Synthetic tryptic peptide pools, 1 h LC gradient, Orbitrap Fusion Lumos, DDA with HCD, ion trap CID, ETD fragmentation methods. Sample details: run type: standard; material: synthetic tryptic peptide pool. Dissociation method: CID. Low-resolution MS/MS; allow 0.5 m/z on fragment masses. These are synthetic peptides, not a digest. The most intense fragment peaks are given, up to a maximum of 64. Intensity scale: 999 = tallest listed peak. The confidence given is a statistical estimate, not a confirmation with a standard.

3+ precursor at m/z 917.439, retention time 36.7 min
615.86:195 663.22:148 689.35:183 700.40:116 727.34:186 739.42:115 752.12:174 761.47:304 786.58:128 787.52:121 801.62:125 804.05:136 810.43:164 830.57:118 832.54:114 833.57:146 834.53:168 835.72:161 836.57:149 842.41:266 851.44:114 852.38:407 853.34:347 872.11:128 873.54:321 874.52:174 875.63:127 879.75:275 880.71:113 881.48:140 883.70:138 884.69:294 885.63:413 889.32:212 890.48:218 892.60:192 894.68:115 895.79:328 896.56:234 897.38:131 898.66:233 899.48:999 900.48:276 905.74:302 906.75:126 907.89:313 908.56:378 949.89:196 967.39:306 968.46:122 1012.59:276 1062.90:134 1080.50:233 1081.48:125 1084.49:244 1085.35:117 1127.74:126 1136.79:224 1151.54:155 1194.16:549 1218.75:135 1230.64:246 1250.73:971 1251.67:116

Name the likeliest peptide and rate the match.
LHIDM[+15.9949]TPFLKESGNALDYQEEAGR
Confidence: almost certain, 99%

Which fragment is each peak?
689.35 y6; 727.34 b6; 852.38 y7; 890.48 y16++; 892.60 b16++; 949.89 b17++; 967.39 y8; 968.46 y8 M+1; 1012.59 y18++; 1080.50 y9; 1081.48 y9 M+1; 1084.49 b9; 1085.35 b9 M+1; 1136.79 y20++; 1151.54 y10; 1194.16 y21++; 1250.73 y22++

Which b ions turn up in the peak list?
b6, b9, b16 and b17.

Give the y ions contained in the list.
y6, y7, y8, y9, y10, y16, y18, y20, y21 and y22.

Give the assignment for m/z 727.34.
The peak at m/z 727.34 is assigned to b6, which represents the first 6 residues (LHIDMT), charge 1+.